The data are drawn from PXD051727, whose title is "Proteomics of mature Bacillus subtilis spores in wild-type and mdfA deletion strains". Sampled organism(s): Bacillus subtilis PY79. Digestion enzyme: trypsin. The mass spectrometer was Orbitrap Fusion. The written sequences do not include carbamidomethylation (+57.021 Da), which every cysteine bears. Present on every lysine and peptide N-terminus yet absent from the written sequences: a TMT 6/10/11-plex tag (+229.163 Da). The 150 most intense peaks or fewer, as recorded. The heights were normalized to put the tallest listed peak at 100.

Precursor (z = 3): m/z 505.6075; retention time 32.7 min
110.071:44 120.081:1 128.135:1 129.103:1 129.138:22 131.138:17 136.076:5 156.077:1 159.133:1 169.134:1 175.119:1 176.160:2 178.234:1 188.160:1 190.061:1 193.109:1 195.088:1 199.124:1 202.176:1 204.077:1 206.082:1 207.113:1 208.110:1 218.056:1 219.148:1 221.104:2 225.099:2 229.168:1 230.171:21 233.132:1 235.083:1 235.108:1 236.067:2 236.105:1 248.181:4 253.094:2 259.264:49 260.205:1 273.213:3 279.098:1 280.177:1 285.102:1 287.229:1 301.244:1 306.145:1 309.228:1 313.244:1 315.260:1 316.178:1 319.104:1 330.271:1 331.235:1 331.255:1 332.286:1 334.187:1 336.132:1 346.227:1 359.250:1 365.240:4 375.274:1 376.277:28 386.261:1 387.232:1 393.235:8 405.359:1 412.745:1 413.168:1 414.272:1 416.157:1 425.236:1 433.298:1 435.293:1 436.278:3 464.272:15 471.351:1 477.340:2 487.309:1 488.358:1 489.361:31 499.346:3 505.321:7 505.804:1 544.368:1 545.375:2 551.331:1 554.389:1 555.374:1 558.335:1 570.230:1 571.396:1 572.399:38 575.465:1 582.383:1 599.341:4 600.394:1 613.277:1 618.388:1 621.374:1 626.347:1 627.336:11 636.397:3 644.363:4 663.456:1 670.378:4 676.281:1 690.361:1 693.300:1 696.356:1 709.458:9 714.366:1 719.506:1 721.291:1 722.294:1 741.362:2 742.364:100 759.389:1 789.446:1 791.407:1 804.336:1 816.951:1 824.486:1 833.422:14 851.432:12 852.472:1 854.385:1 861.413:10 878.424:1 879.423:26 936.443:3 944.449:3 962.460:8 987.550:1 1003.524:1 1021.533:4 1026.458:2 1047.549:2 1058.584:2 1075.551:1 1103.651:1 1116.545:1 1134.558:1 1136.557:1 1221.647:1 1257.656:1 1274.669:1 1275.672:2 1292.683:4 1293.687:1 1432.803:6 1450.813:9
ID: YAYDHM[Oxidation]IK (prob. 0.99)
Modifications: oxidation on M6
Molecular formula: C64[13C]8H109N13[15N]2O18S
Mass error: +0.1 ppm
From protein: Peptidoglycan-N-acetylmuramic acid deacetylase PdaA (pdaA, O34928)
Observed mass: 1513.801 Da
Residues whose order the peaks leave open: none
Ion assignments: [(110.071, "imm(H)"), (128.135, "reporter ion"), (129.138, "reporter ion"), (131.138, "reporter ion"), (136.076, "imm(Y)"), (207.113, "int(AY-28)"), (225.099, "int(DH-28)"), (230.171, "tag ion"), (235.108, "int(AY)"), (253.094, "int(DH)"), (279.098, "int(YD)"), (285.102, "int(HM[Oxidation])"), (359.250, "y1-17"), (365.240, "a1"), (376.277, "y1"), (387.232, "y4^2"), (393.235, "b1"), (416.157, "int(YDH)"), (436.278, "a2"), (464.272, "b2"), (471.351, "y2-18"), (489.361, "y2"), (572.399, "y3-64"), (599.341, "a3"), (618.388, "y3-18"), (627.336, "b3"), (636.397, "y3"), (709.458, "y4-64"), (714.366, "a4"), (742.364, "b4"), (824.486, "y5-64"), (851.432, "a5"), (861.413, "b5-18"), (879.423, "b5"), (962.460, "b6-64"), (987.550, "y6-64"), (1026.458, "b6"), (1058.584, "y7-64"), (1075.551, "b7-64")]